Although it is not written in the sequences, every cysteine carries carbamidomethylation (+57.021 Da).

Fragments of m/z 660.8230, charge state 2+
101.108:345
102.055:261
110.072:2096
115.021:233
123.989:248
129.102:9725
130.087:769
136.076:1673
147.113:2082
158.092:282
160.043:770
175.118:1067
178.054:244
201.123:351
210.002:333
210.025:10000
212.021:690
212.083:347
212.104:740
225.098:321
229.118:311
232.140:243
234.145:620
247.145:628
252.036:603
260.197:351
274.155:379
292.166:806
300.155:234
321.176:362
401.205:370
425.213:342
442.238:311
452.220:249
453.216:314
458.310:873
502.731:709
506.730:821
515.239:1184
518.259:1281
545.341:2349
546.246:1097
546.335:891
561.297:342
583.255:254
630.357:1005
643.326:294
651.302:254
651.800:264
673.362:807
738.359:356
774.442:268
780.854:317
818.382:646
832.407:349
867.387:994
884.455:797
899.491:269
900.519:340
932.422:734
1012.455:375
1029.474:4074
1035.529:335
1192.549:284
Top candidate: KYPNWNNQEK
P(correct): 99%
Lower-ranked matches: n/a
Formula: C59H85N17O18 | Theoretical neutral mass: 1319.6258 Da | Cleavages seen: 6 of 9 | Observed mass: 1319.631 Da | Residues the ladder does not order: W5-N6, N7-E9
Fragment matches:
101.108:345 a(1)
102.055:261 imm(E)
110.072:2096 unknown
115.021:233 unknown
123.989:248 unknown
129.102:9725 y(1)-H2O
130.087:769 y(1)-NH3
136.076:1673 imm(Y)
147.113:2082 y(1)
158.092:282 unknown
160.043:770 unknown
175.118:1067 unknown
178.054:244 unknown
201.123:351 unknown
210.002:333 unknown
210.025:10000 unknown
212.021:690 unknown
212.083:347 unknown
212.104:740 unknown
225.098:321 unknown
229.118:311 unknown
232.140:243 unknown
234.145:620 unknown
247.145:628 unknown
252.036:603 unknown
260.197:351 unknown
274.155:379 b(2)-H2O
292.166:806 b(2)
300.155:234 unknown
321.176:362 unknown
401.205:370 unknown
425.213:342 unknown
442.238:311 unknown
452.220:249 unknown
453.216:314 unknown
458.310:873 unknown
502.731:709 unknown
506.730:821 y(8)-NH3 2+
515.239:1184 y(8) 2+
518.259:1281 y(4)
545.341:2349 unknown
546.246:1097 unknown
546.335:891 unknown
561.297:342 unknown
583.255:254 unknown
630.357:1005 unknown
643.326:294 unknown
651.302:254 unknown
651.800:264 unknown
673.362:807 unknown
738.359:356 unknown
774.442:268 unknown
780.854:317 unknown
818.382:646 y(6)
832.407:349 unknown
867.387:994 unknown
884.455:797 unknown
899.491:269 unknown
900.519:340 unknown
932.422:734 y(7)
1012.455:375 y(8)-NH3
1029.474:4074 y(8)
1035.529:335 unknown
1192.549:284 y(9)

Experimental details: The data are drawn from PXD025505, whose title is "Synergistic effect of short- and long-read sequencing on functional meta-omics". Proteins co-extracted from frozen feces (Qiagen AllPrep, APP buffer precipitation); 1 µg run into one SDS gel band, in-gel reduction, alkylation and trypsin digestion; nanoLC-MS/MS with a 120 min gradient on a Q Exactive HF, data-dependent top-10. Sample details: organism: human gut metagenome; material: feces; clinical group: healthy; extract: protein fraction from sequential DNA/RNA/protein extraction, in-gel tryptic digest. Peptides were generated by digestion with trypsin. MS used: Q Exactive HF.